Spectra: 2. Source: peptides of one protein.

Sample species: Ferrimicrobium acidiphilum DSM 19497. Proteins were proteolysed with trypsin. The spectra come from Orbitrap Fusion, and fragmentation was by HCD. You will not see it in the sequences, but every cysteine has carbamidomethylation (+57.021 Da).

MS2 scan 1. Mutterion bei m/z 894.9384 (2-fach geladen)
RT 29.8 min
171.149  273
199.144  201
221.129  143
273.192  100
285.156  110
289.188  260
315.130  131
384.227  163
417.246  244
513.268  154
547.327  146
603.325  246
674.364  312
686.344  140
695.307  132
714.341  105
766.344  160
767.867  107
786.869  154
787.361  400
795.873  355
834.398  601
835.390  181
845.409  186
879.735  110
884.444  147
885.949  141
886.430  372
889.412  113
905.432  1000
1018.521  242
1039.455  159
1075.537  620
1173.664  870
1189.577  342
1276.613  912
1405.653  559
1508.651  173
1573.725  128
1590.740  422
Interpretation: VVGQESNGLACAWQAAK - 99%
Assignments:
y8	905.432
y12	1276.613
y10	1075.537
y7	834.398
y13	1405.653
y15	1590.740
y15-NH3++	787.361
precursor-NH3++	886.430
y15++	795.873
y11	1189.577
y6	674.364
a2	171.149
y3	289.188
y5	603.325
y4	417.246
y9	1018.521
b2	199.144
y16++	845.409
b4	384.227
b5	513.268
y15-H2O++	786.869
b9	884.444
a7	686.344
internal-GQE	315.130
y15-NH3	1573.725
internal-VGQ	285.156
b7	714.341

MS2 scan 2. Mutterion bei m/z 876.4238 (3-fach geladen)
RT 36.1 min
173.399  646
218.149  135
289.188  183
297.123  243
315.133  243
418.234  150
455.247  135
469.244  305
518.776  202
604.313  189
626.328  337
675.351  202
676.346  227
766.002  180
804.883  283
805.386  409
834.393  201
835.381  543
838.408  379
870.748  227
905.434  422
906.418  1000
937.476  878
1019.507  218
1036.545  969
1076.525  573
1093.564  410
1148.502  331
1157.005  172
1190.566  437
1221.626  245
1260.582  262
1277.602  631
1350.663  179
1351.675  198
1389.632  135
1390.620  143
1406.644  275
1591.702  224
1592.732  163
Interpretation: DSGRPLPDVVGQESNGLACAWQ[+0.9840]AAK - 99%
Assignments:
y8	906.418
b10	1036.545
b9	937.476
y12	1277.602
y10	1076.525
y7	835.381
y11	1190.566
b11	1093.564
b16++ isotope	805.386
b8	838.408
b6	626.328
b9++	469.244
b16++	804.883
y13	1406.644
y12-NH3	1260.582
b12	1221.626
internal-GQE-H2O	297.123
internal-GQE	315.133
precursor-NH3+++	870.748
y15	1591.702
y9	1019.507
b10++	518.776
y6	675.351
b13 isotope	1351.675
y5	604.313
y3	289.188
b13	1350.663
y4	418.234
y13-NH3	1389.632
y2	218.149

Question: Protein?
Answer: Periplasmic binding protein domain-containing protein (FEAC_28220, A0A0D8FQN3).

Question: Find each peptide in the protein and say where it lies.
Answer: DSGRPLPDVVGQESNGLACAWQAAK (286-310), VVGQESNGLACAWQAAK (294-310).

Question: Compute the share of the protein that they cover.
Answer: 6% coverage, from 25 of 398 residues.